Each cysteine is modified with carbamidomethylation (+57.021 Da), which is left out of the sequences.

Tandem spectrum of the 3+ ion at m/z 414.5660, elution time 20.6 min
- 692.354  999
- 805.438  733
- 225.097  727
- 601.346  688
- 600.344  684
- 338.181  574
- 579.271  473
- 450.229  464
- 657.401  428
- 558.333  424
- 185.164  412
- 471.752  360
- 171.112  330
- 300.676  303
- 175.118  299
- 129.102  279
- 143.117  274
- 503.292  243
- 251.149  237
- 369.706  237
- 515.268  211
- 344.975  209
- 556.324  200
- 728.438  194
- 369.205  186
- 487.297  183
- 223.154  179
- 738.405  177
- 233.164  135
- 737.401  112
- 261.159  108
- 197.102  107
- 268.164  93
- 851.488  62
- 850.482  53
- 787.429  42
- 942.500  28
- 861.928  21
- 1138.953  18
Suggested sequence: VLSHIIESSTR
Probability correct: 99%
Mods: none; Mass error: -1.1 ppm; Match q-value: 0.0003; Residues whose order the peaks leave open: V1-L2, S8-T10
Assigned peaks: [(175.118, "y1"), (185.164, "a2"), (338.181, "int. LSH"), (450.229, "y4"), (471.752, "y8++"), (515.268, "y9++"), (579.271, "y5"), (692.354, "y6"), (787.429, "y7-H2O"), (805.438, "y7"), (942.500, "y8")]

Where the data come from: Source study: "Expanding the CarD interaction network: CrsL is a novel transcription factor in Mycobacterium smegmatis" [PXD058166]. Derived from Mycolicibacterium smegmatis. Experimental condition: material: cells; genotype: ApeB-FLAG; treatment: anhydrotetracycline induction; dose: 10 ng/mL anhydrotetracycline; time: stationary phase (24 h); medium: Middlebrook 7H9 with 0.2% glycerol and 0.05% Tween 80; extract: anti-FLAG immunoprecipitation eluate. Protease: trypsin. The spectra come from Orbitrap Fusion Lumos, and fragmentation was by HCD.